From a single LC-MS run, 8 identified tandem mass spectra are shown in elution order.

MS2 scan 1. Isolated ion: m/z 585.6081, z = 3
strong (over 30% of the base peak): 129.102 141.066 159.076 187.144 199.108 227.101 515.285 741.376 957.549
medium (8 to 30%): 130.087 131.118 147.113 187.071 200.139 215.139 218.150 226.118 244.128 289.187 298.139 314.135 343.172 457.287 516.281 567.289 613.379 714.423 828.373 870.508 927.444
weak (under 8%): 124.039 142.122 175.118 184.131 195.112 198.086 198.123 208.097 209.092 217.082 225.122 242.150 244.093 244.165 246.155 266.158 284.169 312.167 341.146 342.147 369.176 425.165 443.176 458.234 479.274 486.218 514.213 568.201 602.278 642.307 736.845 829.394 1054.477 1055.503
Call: GEPESEAKGEPEPEAAK (90%)
Mods: none
Calculated monoisotopic mass: 1753.8006 Da
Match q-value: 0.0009
Taxon: Mus musculus
Fragment assignments: 129.102 is y1-H2O+, 130.087 is y1-NH3+, 147.113 is y1+, 159.076 is a2+, 187.071 is b2+, 200.139 is y2-H2O+, 218.150 is y2+, 289.187 is y3+, 298.139 is internal PEA, 314.135 is internal PES, 369.176 is internal PEAA, 443.176 is internal EPES, 514.213 is internal PESEA, 515.285 is y5+, 642.307 is internal PESEAK, 741.376 is y7+, 828.373 is b8+, 927.444 is y9+

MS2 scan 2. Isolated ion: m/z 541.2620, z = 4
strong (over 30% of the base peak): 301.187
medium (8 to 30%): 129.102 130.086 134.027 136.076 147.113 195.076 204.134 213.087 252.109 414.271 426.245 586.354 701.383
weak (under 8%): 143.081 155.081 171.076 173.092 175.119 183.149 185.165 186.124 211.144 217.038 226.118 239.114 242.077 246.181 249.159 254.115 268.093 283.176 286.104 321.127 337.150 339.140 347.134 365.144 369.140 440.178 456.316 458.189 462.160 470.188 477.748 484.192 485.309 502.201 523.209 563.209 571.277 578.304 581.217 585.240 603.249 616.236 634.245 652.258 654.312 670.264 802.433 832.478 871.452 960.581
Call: HNSYTC[+58.0055]EATHKTSTSPIVK (90%)
Fragment assignments: 129.102 is y1-H2O+, 130.086 is y1-NH3+, 136.076 is immonium Y, 147.113 is y1+, 246.181 is y2+, 252.109 is b2+, 321.127 is b3-H2O+, 339.140 is b3+, 456.316 is y4+, 484.192 is b4-H2O+, 502.201 is b4+, 585.240 is b5-H2O+, 603.249 is b5+, 832.478 is y8+, 960.581 is y9+

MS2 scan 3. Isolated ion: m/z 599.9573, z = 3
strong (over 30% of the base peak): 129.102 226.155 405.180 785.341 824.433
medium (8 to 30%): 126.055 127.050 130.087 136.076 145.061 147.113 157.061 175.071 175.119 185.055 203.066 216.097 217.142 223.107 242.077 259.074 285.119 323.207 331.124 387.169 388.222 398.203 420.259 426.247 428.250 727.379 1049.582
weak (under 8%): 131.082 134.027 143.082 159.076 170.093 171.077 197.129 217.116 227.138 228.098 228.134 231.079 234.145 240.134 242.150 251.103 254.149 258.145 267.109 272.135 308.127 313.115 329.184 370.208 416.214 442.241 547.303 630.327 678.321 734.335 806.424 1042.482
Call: GSDSQLC[+58.0055]PKPPPKPC[+58.0055]K (90%)
Taxon: Mus musculus
Fragment assignments: 127.050 is b2-H2O+, 129.102 is y1-H2O+, 130.087 is y1-NH3+, 145.061 is b2+, 147.113 is y1+, 242.077 is b3-H2O+, 308.127 is y2+, 313.115 is internal DSQ-H2O, 323.207 is internal PKP, 329.184 is internal SQL, 331.124 is internal DSQ, 387.169 is y3-H2O+, 405.180 is y3+, 420.259 is internal PKPP, 630.327 is y5+, 727.379 is y6+, 824.433 is y7+, 1049.582 is y9+

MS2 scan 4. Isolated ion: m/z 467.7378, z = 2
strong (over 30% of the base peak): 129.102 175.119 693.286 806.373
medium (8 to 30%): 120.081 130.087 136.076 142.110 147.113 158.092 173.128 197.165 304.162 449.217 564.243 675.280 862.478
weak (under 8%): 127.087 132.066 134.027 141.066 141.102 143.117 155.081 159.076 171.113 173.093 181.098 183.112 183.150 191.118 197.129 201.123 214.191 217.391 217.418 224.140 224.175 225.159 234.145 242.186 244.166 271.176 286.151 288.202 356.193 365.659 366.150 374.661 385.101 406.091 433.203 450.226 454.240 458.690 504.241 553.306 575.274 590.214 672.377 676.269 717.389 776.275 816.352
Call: KIEDC[+58.0055]IR (90%)
Taxon: Mus musculus
Fragment assignments: 158.092 is y1-NH3+, 175.119 is y1+, 214.191 is a2+, 224.175 is b2-H2O+, 225.159 is b2-NH3+, 242.186 is b2+, 271.176 is y2-NH3+, 288.202 is y2+, 406.091 is internal EDC[+58.0055], 449.217 is y3+, 564.243 is y4+, 675.280 is y5-H2O+, 693.286 is y5+, 806.373 is y6+

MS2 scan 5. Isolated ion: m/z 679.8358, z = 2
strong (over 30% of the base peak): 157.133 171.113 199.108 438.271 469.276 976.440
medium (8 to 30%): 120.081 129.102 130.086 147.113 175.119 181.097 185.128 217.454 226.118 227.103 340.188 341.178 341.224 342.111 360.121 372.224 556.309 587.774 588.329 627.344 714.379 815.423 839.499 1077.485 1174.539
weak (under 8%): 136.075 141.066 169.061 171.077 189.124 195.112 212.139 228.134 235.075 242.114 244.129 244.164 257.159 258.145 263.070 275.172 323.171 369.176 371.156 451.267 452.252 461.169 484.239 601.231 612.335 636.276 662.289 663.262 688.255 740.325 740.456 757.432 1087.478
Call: ALPTC[+58.0055]TSASPPQK (90%)
Fragment assignments: 129.102 is y1-H2O+, 130.086 is y1-NH3+, 147.113 is y1+, 157.133 is a2+, 171.113 is internal PT-CO, 181.097 is internal PT-H2O, 185.128 is b2+, 195.112 is internal PP, 199.108 is internal PT, 226.118 is internal PQ, 235.075 is internal TC[+58.0055]-CO, 257.159 is y2-H2O+, 258.145 is y2-NH3+, 263.070 is internal TC[+58.0055], 275.172 is y2+, 323.171 is internal PPQ, 342.111 is internal PTC[+58.0055]-H2O, 360.121 is internal PTC[+58.0055], 372.224 is y3+, 451.267 is y4-H2O+, 452.252 is y4-NH3+, 461.169 is internal PTC[+58.0055]T, 469.276 is y4+, 556.309 is y5+, 587.774 is y11++, 627.344 is y6+, 714.379 is y7+, 815.423 is y8+, 976.440 is y9+, 1077.485 is y10+, 1174.539 is y11+

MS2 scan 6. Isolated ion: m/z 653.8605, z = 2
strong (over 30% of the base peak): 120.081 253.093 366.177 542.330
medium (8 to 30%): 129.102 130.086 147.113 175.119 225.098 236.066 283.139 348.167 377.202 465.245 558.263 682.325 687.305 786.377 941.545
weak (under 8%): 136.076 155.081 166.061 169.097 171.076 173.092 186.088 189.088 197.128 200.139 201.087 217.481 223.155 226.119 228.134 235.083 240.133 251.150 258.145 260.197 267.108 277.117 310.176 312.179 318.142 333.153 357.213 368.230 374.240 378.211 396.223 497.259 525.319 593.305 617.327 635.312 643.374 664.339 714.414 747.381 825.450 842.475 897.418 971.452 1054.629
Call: DHLVQATPANLK (99%)
Mods: none
Calculated monoisotopic mass: 1305.7041 Da
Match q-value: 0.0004
Taxon: Mus musculus
Fragment assignments: 129.102 is y1-H2O+, 130.086 is y1-NH3+, 147.113 is y1+, 155.081 is internal AT-H2O, 169.097 is internal PA, 173.092 is internal AT, 186.088 is internal AN, 200.139 is internal VQ-CO, 223.155 is internal HL-CO, 225.098 is a2+, 228.134 is internal VQ, 235.083 is b2-H2O+, 251.150 is internal HL, 253.093 is b2+, 260.197 is y2+, 283.139 is internal PAN, 348.167 is b3-H2O+, 357.213 is y3-NH3+, 366.177 is b3+, 374.240 is y3+, 396.223 is internal PANL, 465.245 is b4+, 542.330 is y5+, 593.305 is b5+, 643.374 is y6+, 664.339 is b6+, 714.414 is y7+, 747.381 is b7-H2O+, 825.450 is y8-NH3+, 842.475 is y8+, 941.545 is y9+, 1054.629 is y10+

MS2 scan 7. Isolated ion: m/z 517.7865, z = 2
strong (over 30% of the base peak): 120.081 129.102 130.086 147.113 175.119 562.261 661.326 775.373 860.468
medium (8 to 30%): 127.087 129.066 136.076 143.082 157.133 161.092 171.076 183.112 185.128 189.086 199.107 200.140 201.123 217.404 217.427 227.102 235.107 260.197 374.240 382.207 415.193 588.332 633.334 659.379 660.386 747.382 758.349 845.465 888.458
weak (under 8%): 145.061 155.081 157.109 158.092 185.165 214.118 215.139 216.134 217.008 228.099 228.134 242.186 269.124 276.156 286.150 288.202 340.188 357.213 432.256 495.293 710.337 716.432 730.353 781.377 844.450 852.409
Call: REEFVNIK (99%)
Mods: none
Calculated monoisotopic mass: 1033.5556 Da
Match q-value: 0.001
Taxon: Mus musculus
Fragment assignments: 120.081 is immonium F, 129.102 is y1-H2O+, 130.086 is y1-NH3+, 147.113 is y1+, 200.140 is internal NI-CO, 214.118 is internal VN, 228.134 is internal NI, 242.186 is y2-H2O+, 260.197 is y2+, 269.124 is b2-NH3+, 286.150 is b2+, 357.213 is y3-NH3+, 374.240 is y3+, 415.193 is b3+, 562.261 is b4+, 633.334 is a5+, 661.326 is b5+, 747.382 is a6+, 758.349 is b6-NH3+, 775.373 is b6+, 888.458 is b7+

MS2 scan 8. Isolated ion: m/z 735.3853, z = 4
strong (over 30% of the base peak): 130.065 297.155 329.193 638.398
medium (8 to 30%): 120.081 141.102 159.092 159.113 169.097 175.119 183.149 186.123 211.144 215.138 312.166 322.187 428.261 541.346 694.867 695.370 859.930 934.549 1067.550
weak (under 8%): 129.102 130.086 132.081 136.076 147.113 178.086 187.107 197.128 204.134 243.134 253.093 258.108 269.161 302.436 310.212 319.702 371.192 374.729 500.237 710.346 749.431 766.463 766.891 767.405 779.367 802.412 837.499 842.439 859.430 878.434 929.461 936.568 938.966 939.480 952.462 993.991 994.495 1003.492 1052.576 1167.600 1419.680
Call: LEQEVSRPIDHDLANWTPAQPLVPGR (99%)
Mods: none
Calculated monoisotopic mass: 2937.5097 Da
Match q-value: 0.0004
Taxon: Mus musculus
Fragment assignments: 141.102 is internal PA-CO, 159.092 is immonium W, 159.113 is internal VS-CO, 169.097 is internal PA, 175.119 is y1+, 183.149 is internal PI-CO, 187.107 is internal VS, 197.128 is internal VP, 211.144 is internal PI, 215.138 is a2+, 243.134 is b2+, 253.093 is internal DH, 258.108 is internal EQ, 297.155 is internal PAQ, 310.212 is internal PLV, 312.166 is y3-NH3+, 319.702 is y6++, 329.193 is y3+, 371.192 is b3+, 428.261 is y4+, 500.237 is b4+, 541.346 is y5+, 638.398 is y6+, 694.867 is y13-H2O++, 695.370 is y13-NH3++, 710.346 is b12++, 749.431 is y7-NH3+, 766.463 is y7+, 766.891 is b13++, 802.412 is b14++, 837.499 is y8+, 842.439 is b7+, 859.430 is b15++, 859.930 is b15++ M+1, 934.549 is y9+, 939.480 is b8+, 952.462 is b16++, 993.991 is b17-H2O++, 994.495 is b17-H2O++ M+1, 1052.576 is b9+, 1167.600 is b10+, 1419.680 is b12+

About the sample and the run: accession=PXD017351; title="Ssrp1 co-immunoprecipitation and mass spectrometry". Species: Mus musculus. Recorded for this sample: strain: E14 embryonic stem cells; material: cells; treatment: control: 3HA tag only (empty pCAG-3HA); extract: anti-HA immunoprecipitation. Protein digestion was performed with trypsin. The peptide ions were fragmented by HCD; the mass spectrometer was Q Exactive.